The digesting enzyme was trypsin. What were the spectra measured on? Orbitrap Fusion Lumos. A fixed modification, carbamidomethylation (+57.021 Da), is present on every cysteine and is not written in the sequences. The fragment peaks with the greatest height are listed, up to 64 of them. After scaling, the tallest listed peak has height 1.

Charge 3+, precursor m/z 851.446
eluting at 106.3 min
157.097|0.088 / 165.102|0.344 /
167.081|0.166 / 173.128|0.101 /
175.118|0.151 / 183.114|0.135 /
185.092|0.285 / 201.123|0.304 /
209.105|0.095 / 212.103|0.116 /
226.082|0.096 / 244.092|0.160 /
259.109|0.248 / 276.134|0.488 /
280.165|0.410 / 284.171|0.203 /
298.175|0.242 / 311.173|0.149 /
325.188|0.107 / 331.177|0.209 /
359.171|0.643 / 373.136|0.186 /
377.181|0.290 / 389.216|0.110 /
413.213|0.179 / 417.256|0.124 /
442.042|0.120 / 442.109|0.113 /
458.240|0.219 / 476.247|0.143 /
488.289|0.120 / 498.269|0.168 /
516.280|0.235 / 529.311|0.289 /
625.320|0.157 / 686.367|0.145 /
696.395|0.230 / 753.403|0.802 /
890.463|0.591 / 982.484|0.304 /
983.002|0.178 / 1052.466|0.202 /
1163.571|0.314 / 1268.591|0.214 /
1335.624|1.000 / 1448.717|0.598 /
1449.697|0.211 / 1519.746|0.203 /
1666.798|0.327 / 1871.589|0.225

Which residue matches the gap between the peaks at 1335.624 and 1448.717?
That is a gap of 113.093, so it matches leucine or isoleucine (L/I) (residue mass 113.084).

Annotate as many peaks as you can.
y2 +HK = 284.171 | y6 = 696.395 | y7 +G = 753.403 | y8 +H = 890.463 | y10 +CI = 1163.571 | y12 +GD = 1335.624 | y13 +I = 1448.717 | y14 +A = 1519.746 | y15 +F = 1666.798 | y18(2+) +PSI = 982.484 | b2 +FQ = 276.134 | b3 +T = 377.181 | b4 +V = 476.247 | b2-NH3 = 259.109 | b3-H2O = 359.171 | b4-H2O = 458.240 | internal PS-CO = 157.097 | internal PS-H2O = 167.081 | internal TV-CO = 173.128 | internal TV-H2O = 183.114 | internal PS = 185.092 | internal TV = 201.123 | internal IPS-H2O = 280.165 | internal IPS = 298.175 | internal FAIG = 389.216 | internal PSIFA = 516.280

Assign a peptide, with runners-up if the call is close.
FQTVIPSIFAIGDCIHGPMLAHK
Confidence in the match: 99%

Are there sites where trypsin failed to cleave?
Missed cleavages: none.

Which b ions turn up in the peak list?
b2, b3 and b4.